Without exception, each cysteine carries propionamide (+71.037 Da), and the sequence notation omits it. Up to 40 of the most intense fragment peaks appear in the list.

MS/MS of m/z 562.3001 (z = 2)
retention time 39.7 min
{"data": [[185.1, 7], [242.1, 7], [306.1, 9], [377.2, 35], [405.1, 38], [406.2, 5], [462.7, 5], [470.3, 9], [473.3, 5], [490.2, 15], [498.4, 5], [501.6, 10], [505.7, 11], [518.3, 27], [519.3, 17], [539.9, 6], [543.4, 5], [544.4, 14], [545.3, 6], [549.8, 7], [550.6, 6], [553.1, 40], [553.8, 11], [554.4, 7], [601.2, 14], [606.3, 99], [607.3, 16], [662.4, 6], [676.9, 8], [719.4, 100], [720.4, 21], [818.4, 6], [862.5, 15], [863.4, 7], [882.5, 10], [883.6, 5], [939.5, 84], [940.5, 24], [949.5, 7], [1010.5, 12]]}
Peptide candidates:
- IAGYISNVMR | 99%
Formula: C49H82N14O14S
Calculated mass: 1122.5856 Da
Precursor mass error: +0.1 ppm
Intensity explained: 79%
Backbone bonds with an ion: 8 of 9
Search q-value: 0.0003
Fragment annotation: 719.4 (y6+) | 606.3 (y5+) | 939.5 (y8+) | 553.1 (precursor-H2O++) | 405.1 (y3+ or b4+) | 377.2 (a4+) | 518.3 (b5+) | 940.5 (y8+ isotope) | 720.4 (y6+ isotope) | 519.3 (y4+) | 607.3 (y5+ isotope) | 1010.5 (y9+) | 505.7 (y9++) | 882.5 (y7+) | 470.3 (y8++) | 306.1 (y2+) | 185.1 (b2+) | 242.1 (b3+) | 949.5 (b9+) | 818.4 (b8+) | 883.6 (y7+ isotope)

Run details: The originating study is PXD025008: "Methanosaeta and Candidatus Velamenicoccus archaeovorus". Enzyme: trypsin. Tandem mass spectra were obtained on LTQ Orbitrap Velos by means of CID fragmentation. The fragment scans are low resolution (about ±0.5 m/z).